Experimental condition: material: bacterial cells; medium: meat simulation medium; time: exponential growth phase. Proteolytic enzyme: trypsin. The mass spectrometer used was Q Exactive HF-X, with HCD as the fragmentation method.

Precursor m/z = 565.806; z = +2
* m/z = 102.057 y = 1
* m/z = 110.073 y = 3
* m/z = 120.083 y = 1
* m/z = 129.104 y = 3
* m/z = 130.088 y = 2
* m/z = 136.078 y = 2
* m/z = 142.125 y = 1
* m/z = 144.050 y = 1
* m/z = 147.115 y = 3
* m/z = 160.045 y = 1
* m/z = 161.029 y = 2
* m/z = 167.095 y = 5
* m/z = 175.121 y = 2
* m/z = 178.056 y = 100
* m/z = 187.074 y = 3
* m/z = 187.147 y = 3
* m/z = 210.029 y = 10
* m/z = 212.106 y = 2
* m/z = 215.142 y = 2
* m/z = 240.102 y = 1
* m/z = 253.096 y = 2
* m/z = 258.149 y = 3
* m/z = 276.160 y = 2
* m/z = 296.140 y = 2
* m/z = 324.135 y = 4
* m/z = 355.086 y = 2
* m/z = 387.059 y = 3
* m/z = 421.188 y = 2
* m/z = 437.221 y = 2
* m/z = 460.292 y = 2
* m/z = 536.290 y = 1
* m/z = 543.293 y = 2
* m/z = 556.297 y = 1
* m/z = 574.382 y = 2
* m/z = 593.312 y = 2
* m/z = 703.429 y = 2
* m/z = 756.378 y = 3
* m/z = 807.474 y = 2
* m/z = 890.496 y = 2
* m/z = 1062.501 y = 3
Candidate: (cam)-HEIVGYVEK
Confidence: tentative
Lower-ranked matches: H(cam)EIVGYVEK (doubtful); HE(cam)IVGYVEK (doubtful)
The site of the modification is ambiguous.
Neutral mass: 1129.597 Da
Peaks accounted for for the first candidate: 147.115 = y1 +K, 276.160 = y2 +E, 807.474 = y7, 324.135 = b2 +(cam)-HE, 437.221 = b3 +I, 536.290 = b4 +V, 593.312 = b5 +G, 756.378 = b6 +Y, 129.104 = y1-H2O, 130.088 = y1-NH3, 258.149 = y2-H2O, 167.095 = a1, 296.140 = a2, 102.057 = imm(E), 110.073 = imm(H), 136.078 = imm(Y)